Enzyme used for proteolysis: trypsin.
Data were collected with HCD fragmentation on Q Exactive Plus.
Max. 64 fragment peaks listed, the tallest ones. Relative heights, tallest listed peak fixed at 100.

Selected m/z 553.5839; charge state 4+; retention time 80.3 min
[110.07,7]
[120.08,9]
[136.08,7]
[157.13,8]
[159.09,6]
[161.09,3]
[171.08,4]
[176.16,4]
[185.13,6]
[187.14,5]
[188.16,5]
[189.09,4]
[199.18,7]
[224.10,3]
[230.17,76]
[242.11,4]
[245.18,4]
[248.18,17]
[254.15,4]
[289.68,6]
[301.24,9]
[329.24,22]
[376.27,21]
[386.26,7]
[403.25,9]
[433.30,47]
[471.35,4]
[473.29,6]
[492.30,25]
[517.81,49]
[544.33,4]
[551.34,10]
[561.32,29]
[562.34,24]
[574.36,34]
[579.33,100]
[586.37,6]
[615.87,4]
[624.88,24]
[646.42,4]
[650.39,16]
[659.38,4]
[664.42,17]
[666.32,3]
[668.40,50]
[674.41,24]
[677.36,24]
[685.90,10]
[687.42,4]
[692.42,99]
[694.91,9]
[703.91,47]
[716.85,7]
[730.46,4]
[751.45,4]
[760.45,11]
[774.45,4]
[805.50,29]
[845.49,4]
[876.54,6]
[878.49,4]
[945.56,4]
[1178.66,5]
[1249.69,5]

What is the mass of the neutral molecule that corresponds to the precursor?
Mass (neutral) 2210.306 Da, computed as (m/z − 1.00728) × 4.

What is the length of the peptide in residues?
It contains 14 residues.

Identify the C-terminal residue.
Residue: lysine (K).

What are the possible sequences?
{"[+229.1629]-VYSILASTLK[+229.1629]DEGK[+229.1629]": 0.99}

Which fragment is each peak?
y(1) (376.27), y(2) (433.30), y(3) (562.34), y(4) (677.36), y(5) 2+ (517.81), y(6) 2+ (574.36), y(7) 2+ (624.88), y(8) 2+ (668.40), y(9) 2+ (703.91), y(10) 2+ (760.45), b(1) (329.24), b(2) (492.30), b(3) (579.33), b(4) (692.42), b(5) (805.50), b(6) (876.54), y(3)-H2O (544.33), y(7)-H2O 2+ (615.87), y(8)-H2O 2+ (659.38), y(9)-H2O 2+ (694.91), y(10)-H2O 2+ (751.45), b(3)-H2O (561.32), b(4)-H2O (674.41), b(7)-H2O (945.56), a(1) (301.24), a(3) (551.34), a(4) (664.42), LA-CO internal (157.13), ST-CO internal (161.09), ST-H2O internal (171.08), LA internal (185.13), ST internal (189.09), LK[+229.1629] internal (471.35), K[+229.1629]D internal (473.29), LK[+229.1629]D internal (586.37), TLK[+229.1629]D internal (687.42), immonium Y (136.08), whole tag (230.17)

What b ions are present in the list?
b1, b2, b3, b4, b5 and b6.